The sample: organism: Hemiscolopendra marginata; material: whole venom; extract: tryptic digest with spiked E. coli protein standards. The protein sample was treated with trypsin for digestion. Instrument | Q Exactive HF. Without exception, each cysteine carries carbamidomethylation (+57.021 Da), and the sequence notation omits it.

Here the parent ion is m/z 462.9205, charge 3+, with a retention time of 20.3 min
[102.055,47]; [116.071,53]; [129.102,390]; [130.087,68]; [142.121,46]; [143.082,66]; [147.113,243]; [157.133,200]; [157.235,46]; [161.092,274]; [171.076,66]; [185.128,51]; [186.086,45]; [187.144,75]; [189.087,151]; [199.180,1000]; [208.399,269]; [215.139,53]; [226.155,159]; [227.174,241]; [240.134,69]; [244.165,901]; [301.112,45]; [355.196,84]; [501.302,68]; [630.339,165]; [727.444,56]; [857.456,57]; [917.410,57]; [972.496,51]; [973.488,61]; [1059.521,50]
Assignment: LLTSDNIEKEPK
Match confidence: 99%
Error: -0.4 ppm
Bonds covered: 8 of 11
Order not shown by the fragments: N6-I7, K9-E10
Ion assignments: {"147.113": "y1", "244.165": "y2", "501.302": "y4", "630.339": "y5", "857.456": "y7", "972.496": "y8", "1059.521": "y9", "227.174": "b2", "129.102": "y1-H2O", "130.087": "y1-NH3", "226.155": "y2-H2O", "355.196": "y3-H2O", "199.180": "a2", "161.092": "TS-CO internal", "171.076": "TS-H2O internal", "187.144": "LT-CO internal", "189.087": "TS internal", "215.139": "LT internal", "102.055": "E immonium"}